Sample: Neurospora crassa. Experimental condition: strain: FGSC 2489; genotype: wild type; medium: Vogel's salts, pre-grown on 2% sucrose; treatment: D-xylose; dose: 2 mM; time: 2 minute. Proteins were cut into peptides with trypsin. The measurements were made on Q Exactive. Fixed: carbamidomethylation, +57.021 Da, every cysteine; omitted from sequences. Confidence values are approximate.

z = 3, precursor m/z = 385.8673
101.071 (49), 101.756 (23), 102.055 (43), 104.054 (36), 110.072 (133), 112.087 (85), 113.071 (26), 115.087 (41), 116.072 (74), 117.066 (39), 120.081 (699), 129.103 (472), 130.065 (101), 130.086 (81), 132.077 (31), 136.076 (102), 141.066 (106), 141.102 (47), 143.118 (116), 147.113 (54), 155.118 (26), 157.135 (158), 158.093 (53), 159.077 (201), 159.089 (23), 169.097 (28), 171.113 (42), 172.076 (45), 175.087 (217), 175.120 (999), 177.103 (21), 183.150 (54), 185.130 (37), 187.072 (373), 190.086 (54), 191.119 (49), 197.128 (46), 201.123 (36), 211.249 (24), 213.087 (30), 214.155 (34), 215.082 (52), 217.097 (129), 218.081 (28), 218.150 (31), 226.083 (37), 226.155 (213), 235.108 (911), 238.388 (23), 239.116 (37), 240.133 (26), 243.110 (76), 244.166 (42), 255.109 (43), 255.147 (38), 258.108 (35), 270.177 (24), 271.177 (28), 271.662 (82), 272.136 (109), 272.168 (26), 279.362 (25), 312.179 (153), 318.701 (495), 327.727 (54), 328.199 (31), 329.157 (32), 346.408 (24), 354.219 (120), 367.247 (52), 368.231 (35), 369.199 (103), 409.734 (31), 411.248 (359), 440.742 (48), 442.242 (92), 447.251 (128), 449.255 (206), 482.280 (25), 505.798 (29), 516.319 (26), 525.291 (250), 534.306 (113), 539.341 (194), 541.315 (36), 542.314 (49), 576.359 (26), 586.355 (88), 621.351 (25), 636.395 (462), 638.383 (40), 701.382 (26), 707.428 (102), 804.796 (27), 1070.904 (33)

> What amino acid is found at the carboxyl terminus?
R (arginine).

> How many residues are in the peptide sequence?
Residue count: 10.

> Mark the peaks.
y1 +R = 175.120, y2 +H = 312.179, y3 +V = 411.248, y4 +K = 539.341, y4^2+ = 270.177, y5 +P = 636.395, y5^2+ = 318.701, y6 +A = 707.428, y6^2+ = 354.219, y8^2+ +GE = 447.251, y1-NH3 = 158.093, y7-H2O^2+ = 409.734, a2 = 235.108, int. AP-CO = 141.102, int. GE-CO = 159.077, int. AP = 169.097, int. GE = 187.072, int. PK = 226.155, int. GEA = 258.108, imm E = 102.055, imm H = 110.072, imm R-NH3 = 112.087, imm F = 120.081

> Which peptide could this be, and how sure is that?
DFGEAPKVHR (0.99)

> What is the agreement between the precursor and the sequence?
The deviation from the calculated m/z of 385.8684 is -2.8 ppm.

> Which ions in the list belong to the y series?
y1, y2, y3, y4, y5, y6 and y8.